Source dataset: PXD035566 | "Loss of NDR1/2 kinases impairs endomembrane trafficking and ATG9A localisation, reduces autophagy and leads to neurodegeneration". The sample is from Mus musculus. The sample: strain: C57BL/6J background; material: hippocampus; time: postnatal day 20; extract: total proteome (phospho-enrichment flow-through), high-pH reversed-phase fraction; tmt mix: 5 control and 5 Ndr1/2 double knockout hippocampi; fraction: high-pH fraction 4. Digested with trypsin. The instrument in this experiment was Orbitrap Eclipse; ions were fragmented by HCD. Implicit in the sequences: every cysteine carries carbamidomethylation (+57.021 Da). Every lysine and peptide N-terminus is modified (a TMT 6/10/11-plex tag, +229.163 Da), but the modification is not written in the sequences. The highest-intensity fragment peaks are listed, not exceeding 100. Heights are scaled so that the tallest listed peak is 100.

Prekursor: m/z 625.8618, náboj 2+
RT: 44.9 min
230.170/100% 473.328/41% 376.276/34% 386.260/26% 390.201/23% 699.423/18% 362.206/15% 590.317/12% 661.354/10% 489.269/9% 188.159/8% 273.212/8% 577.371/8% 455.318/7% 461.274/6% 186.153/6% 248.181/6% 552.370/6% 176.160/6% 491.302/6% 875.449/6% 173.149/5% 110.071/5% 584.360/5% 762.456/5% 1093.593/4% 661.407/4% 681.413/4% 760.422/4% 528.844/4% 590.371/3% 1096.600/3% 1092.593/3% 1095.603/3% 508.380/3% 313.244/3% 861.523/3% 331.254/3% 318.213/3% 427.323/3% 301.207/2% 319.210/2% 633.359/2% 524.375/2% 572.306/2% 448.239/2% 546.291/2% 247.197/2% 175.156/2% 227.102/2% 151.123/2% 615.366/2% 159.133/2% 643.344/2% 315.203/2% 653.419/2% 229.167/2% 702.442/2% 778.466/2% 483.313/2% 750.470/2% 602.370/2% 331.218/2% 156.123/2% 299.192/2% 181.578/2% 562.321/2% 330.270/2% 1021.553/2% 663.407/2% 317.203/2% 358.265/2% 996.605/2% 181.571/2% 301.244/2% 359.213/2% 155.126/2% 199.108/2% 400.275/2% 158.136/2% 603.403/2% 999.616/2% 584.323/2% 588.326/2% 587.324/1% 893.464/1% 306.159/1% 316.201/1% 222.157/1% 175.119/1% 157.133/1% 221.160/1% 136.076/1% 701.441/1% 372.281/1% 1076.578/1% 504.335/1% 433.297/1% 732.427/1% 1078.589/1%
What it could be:
1) CVTAVDK, high
PTMs: only the fixed ones
Chemical formula: C48[13C]8H97N11[15N]2O16S
Calculated monoisotopic mass: 1249.7106 Da
Intensity explained: 46%
Cleavages seen: 6 of 6
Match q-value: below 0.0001
Observed mass: 1249.709 Da
Residues whose order the peaks leave open: none
Peaks accounted for: 230.170 (tag ion) | 358.265 (y1-H2O) | 362.206 (a1) | 376.276 (y1) | 390.201 (b1) | 461.274 (a2) | 489.269 (b2) | 491.302 (y2) | 562.321 (a3) | 572.306 (b3-H2O) | 590.317 (b3) | 590.371 (y3) | 633.359 (a4) | 643.344 (b4-H2O) | 661.354 (b4) | 661.407 (y4) | 732.427 (a5) | 760.422 (b5) | 762.456 (y5) | 861.523 (y6) | 875.449 (b6)